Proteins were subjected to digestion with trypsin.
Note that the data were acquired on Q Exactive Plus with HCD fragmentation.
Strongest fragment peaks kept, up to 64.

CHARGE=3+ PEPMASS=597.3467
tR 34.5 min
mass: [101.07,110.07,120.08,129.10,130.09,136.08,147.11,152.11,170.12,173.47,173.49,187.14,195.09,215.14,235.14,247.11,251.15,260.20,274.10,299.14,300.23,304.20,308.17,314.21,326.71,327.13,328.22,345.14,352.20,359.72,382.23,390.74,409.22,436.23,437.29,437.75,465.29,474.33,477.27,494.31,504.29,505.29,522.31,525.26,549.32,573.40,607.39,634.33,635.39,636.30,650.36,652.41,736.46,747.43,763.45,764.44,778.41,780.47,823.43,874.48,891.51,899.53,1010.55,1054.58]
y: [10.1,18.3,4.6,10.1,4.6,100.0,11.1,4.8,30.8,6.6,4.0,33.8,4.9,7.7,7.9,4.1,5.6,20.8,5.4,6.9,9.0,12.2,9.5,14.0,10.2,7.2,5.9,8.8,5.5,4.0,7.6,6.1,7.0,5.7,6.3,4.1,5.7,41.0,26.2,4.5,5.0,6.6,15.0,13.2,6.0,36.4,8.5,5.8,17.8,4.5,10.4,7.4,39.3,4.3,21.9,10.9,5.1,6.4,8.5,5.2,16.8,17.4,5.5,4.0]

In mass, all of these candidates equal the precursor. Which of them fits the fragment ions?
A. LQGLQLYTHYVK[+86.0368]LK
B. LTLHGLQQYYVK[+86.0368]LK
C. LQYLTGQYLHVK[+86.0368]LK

B. Tally of matched b and y ions: 6 for A, 15 for B and 4 for C.

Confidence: good, 90%
Assigned peaks:
m/z 101.07: imm Q
m/z 110.07: imm H
m/z 129.10: y1-H2O
m/z 130.09: y1-NH3
m/z 136.08: imm Y
m/z 147.11: y1
m/z 187.14: a2
m/z 195.09: internal-HG
m/z 215.14: b2
m/z 251.15: internal-LH
m/z 260.20: y2
m/z 299.14: internal-YY-CO
m/z 300.23: a3
m/z 308.17: internal-LHG
m/z 314.21: internal-VK[+86.0368]
m/z 327.13: internal-YY
m/z 328.22: b3
m/z 352.20: internal-TLH
m/z 382.23: b7++
m/z 409.22: internal-TLHG
m/z 436.23: internal-HGLQ
m/z 437.29: a4
m/z 437.75: b8-NH3++
m/z 465.29: b4
m/z 474.33: y3
m/z 477.27: internal-YVK[+86.0368]
m/z 494.31: a5
m/z 504.29: b5-H2O
m/z 522.31: b5
m/z 573.40: y4
m/z 607.39: a6
m/z 635.39: b6
m/z 736.46: y5
m/z 763.45: b7
m/z 874.48: b8-NH3
m/z 891.51: b8
m/z 899.53: y6
m/z 1010.55: y7-NH3
m/z 1054.58: b9